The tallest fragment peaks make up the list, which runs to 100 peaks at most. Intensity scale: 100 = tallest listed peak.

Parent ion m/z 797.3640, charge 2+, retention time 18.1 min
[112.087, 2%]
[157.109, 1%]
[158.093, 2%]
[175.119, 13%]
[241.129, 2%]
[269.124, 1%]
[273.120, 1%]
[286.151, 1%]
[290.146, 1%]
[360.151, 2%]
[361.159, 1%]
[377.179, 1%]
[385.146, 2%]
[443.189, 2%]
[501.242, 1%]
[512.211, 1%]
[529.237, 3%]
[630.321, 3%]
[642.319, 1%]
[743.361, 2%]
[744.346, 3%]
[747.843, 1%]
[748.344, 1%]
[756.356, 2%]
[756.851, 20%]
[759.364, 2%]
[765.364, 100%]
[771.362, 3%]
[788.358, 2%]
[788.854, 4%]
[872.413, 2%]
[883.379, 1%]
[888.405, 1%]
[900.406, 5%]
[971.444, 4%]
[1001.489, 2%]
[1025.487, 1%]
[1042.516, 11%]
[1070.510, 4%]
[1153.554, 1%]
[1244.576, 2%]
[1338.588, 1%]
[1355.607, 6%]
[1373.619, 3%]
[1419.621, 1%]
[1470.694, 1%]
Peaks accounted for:
765.364	precursor-CH4SO 2+
175.119	y1
1042.516	a9
1355.607	b12-CH4SO
900.406	b7
1070.510	b9
971.444	b8
788.854	precursor-NH3 2+
771.362	b6
529.237	b4
630.321	y6-CH4SO
1373.619	y12-CH4SO
1001.489	y9-CH4SO
759.364	y7-CH4SO
360.151	y3-NH3
788.358	precursor-H2O 2+
872.413	a7
158.093	y1-NH3
112.087	imm R-NH3
1244.576	y11-CH4SO
501.242	a4
377.179	y3
286.151	b2
273.120	y2-NH3
157.109	y1-H2O
1153.554	b10-CH4SO
642.319	b5
888.405	y8-CH4SO
512.211	b4-NH3
269.124	b2-NH3
290.146	y2
883.379	b7-NH3
Leading candidate: RENELEEAVM(+15.99)SDR (99%)
Molecular formula: C62H104N20O27S | Calculated monoisotopic mass: 1592.7100 Da | Precursor mass error: +2.1 ppm | Order not fixed by the main ion series: R1-E2, N3-E4

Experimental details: Cleavage enzyme: trypsin. The fragments were produced by HCD.